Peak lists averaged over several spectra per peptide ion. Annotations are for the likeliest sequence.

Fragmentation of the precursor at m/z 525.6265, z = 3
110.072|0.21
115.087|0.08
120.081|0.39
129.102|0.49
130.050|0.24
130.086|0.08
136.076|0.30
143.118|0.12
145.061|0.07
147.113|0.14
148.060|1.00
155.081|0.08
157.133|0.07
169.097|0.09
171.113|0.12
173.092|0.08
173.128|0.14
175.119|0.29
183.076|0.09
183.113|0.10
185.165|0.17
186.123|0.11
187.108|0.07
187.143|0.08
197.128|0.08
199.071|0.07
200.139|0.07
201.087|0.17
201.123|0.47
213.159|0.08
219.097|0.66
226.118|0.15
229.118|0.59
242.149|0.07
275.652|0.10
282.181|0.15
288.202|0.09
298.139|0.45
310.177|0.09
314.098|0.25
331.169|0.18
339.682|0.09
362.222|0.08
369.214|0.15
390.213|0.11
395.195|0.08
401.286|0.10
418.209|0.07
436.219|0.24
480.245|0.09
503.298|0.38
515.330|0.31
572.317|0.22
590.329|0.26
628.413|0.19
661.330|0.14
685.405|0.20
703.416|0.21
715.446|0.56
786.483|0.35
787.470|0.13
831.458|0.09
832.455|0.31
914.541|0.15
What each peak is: 136.076 imm Y, 145.061 b2, 175.119 y1, 288.202 y2, 331.169 b6(2+), 395.195 b7(2+), 401.286 y3, 418.209 b4-H2O, 436.219 b4, 515.330 y4, 628.413 y5, 661.330 b6, 715.446 y6, 786.483 y7, 914.541 y8
Plausible peptides:
1) SGKYPQQASLNLLR [almost certain, 99%]
Calculated monoisotopic mass: 1573.8576 Da; Bonds covered: 10 of 13; From protein: Probable DNA endonuclease SmrA (smrA, P76053); Position in protein: 79-92; Order not shown by the fragments: S1-G2, K3-Y4, P5-Q6

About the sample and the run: The sample was prepared from Escherichia coli. Fragmentation method: HCD.